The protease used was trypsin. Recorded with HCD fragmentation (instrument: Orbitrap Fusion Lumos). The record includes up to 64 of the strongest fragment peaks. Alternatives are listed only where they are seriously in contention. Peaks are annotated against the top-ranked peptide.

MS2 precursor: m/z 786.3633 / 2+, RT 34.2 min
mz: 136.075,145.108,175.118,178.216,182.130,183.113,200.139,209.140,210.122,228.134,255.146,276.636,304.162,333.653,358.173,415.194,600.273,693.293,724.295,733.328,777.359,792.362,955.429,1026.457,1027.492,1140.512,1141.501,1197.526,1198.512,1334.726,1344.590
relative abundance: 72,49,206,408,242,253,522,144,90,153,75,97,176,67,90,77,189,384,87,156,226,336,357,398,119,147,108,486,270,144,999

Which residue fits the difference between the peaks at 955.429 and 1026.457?
gap=71.028; residue=alanine (A); residue mass=71.037

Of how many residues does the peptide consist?
A total of 13 residues.

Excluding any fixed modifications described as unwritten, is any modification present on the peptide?
No.

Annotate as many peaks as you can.
m/z 175.118: y1
m/z 304.162: y2
m/z 693.293: y5
m/z 792.362: y6
m/z 955.429: y7
m/z 1026.457: y8
m/z 1140.512: y9
m/z 1197.526: y10
m/z 1344.590: y11
m/z 228.134: b2
m/z 210.122: b2-H2O
m/z 358.173: b3-NH3
m/z 415.194: b4-NH3
m/z 600.273: b6-NH3
m/z 200.139: a2
m/z 777.359: prec-H2O 2+
m/z 136.075: Y immonium

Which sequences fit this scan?
QVFGNAYVMEEER (near certain)

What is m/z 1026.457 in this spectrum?
At m/z 1026.457: y8, corresponding to the last 8 residues (AYVMEEER), charge 1+.

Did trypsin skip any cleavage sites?
Missed sites: 0.